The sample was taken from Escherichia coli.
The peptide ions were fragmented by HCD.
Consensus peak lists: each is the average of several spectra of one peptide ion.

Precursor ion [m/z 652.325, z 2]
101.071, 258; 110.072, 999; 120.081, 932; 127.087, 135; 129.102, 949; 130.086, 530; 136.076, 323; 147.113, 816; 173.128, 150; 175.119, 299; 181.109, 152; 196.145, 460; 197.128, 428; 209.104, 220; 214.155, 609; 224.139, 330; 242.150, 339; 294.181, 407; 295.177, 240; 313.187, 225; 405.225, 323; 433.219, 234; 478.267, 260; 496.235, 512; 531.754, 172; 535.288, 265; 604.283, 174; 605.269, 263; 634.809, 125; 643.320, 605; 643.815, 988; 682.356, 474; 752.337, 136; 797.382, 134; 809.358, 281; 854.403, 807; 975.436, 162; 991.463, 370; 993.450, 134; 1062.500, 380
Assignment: QLAHGDFGPSFK, near certain, 99%
Molecular formula: C60H86N16O17 | Calculated mass: 1302.6357 Da | Bonds covered: 9 of 11 | Protein match: Oligopeptide transport system permease protein OppB (oppB, P0AFH2)
Annotated peaks:
y1 +K: 147.113
y2 +F: 294.181
y4 +PS: 478.267
y5 +G: 535.288
y6 +F: 682.356
y7 +D: 797.382
y8 +G: 854.403
y9 +H: 991.463
y9^2+: 496.235
y10 +A: 1062.500
y10^2+: 531.754
b2 +QL: 242.150
b3 +A: 313.187
y1-H2O: 129.102
y1-NH3: 130.086
b2-H2O: 224.139
b3-H2O: 295.177
b4-NH3: 433.219
b6-H2O: 604.283
b6-NH3: 605.269
b7-NH3: 752.337
b8-NH3: 809.358
b10-NH3: 993.450
a1: 101.071
a2: 214.155
precursor-H2O^2+: 643.320
precursor-NH3^2+: 643.815
int(AH-CO): 181.109
int(AH): 209.104
imm. H: 110.072
imm. F: 120.081